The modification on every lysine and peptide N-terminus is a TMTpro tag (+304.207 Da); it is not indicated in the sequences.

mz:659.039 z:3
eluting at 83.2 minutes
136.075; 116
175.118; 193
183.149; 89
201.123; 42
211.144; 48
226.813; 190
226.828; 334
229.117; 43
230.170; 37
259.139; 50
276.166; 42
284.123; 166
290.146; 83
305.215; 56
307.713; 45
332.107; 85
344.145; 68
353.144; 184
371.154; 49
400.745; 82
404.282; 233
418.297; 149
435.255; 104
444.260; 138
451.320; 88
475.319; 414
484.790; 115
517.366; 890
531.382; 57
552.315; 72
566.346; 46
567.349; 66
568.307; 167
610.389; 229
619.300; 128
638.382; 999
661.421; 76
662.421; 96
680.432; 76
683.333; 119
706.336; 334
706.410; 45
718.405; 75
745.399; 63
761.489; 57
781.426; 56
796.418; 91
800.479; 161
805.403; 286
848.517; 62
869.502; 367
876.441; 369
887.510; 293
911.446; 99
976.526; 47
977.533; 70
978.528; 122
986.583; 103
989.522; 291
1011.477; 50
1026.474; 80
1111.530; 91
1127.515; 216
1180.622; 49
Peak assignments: y1 +R at 175.118; y2 +D at 290.146; y5 +SLE at 619.300; y6 +S at 706.336; y7 +V at 805.403; y8 +A at 876.441; y9 +L at 989.522; b1 +V at 404.282; b2 +I at 517.366; b5 +PAD at 800.479; b6 +S at 887.510; b7 +V at 986.583; b6-H2O at 869.502; int. PAD at 284.123; int. PADS at 371.154; intact tag at 305.215
Candidate sequences:
1. VIPADSVLAVSSLEDR (0.99)
Elemental formula: C80[13C]7H148N20[15N]2O29
Theoretical neutral mass: 1974.0958 Da
Matched intensity: 41%
Bond coverage: 11 of 15
Taxon: Bdellovibrio bacteriovorus
Measured neutral mass: 1974.095 Da
Stretches of unproven order: P3-D5, S12-E14

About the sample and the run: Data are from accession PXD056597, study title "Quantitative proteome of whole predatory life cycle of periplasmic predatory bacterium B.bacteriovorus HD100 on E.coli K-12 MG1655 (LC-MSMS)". Derived from Bdellovibrio bacteriovorus HD100. Recorded for this sample: strain: HD100 and K-12 MG1655; material: cell pellet; genotype: wild type; medium: Ca/HEPES buffer. Proteolysis was carried out with trypsin. Spectra were acquired on Orbitrap Fusion Lumos.